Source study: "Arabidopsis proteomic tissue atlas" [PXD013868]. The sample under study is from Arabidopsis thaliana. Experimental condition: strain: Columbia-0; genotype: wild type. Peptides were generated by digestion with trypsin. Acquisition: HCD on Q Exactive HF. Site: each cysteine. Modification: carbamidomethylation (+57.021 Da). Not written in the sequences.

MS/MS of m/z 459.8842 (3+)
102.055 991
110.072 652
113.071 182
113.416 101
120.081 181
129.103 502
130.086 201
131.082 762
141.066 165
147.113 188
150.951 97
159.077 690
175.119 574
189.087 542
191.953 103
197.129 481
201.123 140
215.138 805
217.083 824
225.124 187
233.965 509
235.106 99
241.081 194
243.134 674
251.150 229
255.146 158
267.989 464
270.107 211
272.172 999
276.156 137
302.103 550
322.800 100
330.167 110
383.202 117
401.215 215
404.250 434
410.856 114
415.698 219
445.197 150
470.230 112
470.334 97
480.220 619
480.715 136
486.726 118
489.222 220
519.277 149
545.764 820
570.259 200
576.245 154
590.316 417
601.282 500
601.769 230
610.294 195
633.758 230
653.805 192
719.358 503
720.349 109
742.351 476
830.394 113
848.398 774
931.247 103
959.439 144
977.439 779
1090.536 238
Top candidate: ASELEEEADKEK
How sure: secure, 99%
Alternatives: n/a
Error: +0.0 ppm; Bond coverage: 11 of 11; Source protein: DEAD-box ATP-dependent RNA helicase 35 (RH35, Q9LU46); Protein positions: 35-46; Neutral mass: 1376.631 Da
Labelled peaks:
* 147.113 = y1
* 276.156 = y2
* 404.250 = y3
* 519.277 = y4
* 590.316 = y5
* 719.358 = y6
* 848.398 = y7
* 977.439 = y8
* 489.222 = y8++
* 1090.536 = y9
* 545.764 = y9++
* 610.294 = y10++
* 653.805 = y11++
* 159.077 = b2
* 129.103 = y1-H2O
* 130.086 = y1-NH3
* 830.394 = y7-H2O
* 415.698 = y7-H2O++
* 959.439 = y8-H2O
* 480.220 = y8-H2O++
* 480.715 = y8-NH3++
* 601.282 = y10-H2O++
* 601.769 = y10-NH3++
* 141.066 = b2-H2O
* 270.107 = b3-H2O
* 131.082 = a2
* 189.087 = internal-SE-CO
* 215.138 = internal-EL-CO
* 217.083 = internal-SE
* 225.124 = internal-EL-H2O
* 243.134 = internal-EL
* 330.167 = internal-SEL
* 102.055 = Imm-E